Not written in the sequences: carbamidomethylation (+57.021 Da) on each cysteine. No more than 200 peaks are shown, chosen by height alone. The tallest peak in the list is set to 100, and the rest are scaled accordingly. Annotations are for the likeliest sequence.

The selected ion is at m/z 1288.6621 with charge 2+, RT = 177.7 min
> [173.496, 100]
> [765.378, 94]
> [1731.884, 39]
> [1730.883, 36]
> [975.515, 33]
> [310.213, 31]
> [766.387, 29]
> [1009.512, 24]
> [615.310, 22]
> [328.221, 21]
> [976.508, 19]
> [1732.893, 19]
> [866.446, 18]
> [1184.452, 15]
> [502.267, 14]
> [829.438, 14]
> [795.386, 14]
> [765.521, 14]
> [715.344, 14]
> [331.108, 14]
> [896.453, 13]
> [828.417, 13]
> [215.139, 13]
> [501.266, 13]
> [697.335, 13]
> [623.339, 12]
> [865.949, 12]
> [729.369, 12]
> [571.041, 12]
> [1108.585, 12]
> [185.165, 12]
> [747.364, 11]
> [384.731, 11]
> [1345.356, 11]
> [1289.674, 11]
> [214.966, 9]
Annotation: [(623.339, "y5"), (795.386, "y7 +GD"), (896.453, "y8 +T"), (1009.512, "y9 +L"), (1730.883, "y16"), (865.949, "y16 2+"), (215.139, "b2 +LT"), (328.221, "b3 +L"), (310.213, "b3-H2O"), (828.417, "b8-H2O"), (866.446, "y16 2+ M+1"), (1731.884, "y16 M+1"), (1732.893, "y16 M+2")]
Candidate: LTLVCSTAPGPLELDLTGDLESFK (0.90)
Mods: only the fixed ones
Formula: C114H186N26O39S
Precursor mass error: +0.2 ppm
Share of listed intensity explained: 34%
Cleavages seen: 7 of 23
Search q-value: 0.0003
Precursor neutral mass: 2575.310 Da
Residues the ladder does not order: L1-T2, V4-A8, P9-D15, G18-D19, L20-K24

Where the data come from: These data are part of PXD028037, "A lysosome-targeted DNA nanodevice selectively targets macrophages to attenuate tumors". Origin (species): Mus musculus. Cells lysed in 4% sodium deoxycholate, reduced with DTT, alkylated with iodoacetamide, trypsin digested overnight, SDC removed by TFA precipitation, desalted on Oasis HLB µElution plate; LC-MS/MS on Orbitrap Fusion Lumos. Cleaved with trypsin. Instrument: Orbitrap Fusion Lumos, HCD.